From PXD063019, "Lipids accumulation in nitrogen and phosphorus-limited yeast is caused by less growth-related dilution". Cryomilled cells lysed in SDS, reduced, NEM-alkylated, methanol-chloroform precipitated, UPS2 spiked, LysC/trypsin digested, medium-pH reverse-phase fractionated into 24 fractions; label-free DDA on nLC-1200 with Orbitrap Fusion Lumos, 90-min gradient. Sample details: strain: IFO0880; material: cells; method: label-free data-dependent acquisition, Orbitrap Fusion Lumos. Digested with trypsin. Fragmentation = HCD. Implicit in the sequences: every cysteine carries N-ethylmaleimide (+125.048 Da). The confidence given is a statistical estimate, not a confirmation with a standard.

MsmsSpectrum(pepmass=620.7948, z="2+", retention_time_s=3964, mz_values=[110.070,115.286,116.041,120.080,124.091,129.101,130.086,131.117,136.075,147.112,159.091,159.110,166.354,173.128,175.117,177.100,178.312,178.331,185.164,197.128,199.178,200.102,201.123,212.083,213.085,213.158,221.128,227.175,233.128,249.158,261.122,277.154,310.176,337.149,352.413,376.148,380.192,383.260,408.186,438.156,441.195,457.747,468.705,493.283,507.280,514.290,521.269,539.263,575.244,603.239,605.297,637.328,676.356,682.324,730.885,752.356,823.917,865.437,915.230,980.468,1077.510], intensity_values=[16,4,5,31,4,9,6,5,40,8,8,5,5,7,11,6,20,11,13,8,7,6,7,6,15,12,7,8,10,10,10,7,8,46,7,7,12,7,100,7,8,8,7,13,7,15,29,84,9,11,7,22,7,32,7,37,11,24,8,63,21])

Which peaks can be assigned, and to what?
175.117 (y(1)), 637.328 (y(5)), 752.356 (y(6)), 865.437 (y(7)), 980.468 (y(8)), 1077.510 (y(9)), 539.263 (y(9)++), 261.122 (b(2)), 376.148 (b(3)), 233.128 (a(2)), 441.195 (internal PDLD), 136.075 (immonium Y)

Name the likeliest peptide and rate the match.
YPDLDAYLDR
Confidence in the match: 0.99
Close rivals: none

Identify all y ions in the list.
y1, y5, y6, y7, y8 and y9.

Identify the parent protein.
FGENESH: predicted gene_1.700 protein (FGENESH: predicted gene_1.700, A0A0K3C5A8, Rhodotorula toruloides), residues 977 to 986; it is shared, with other genes numbering 1.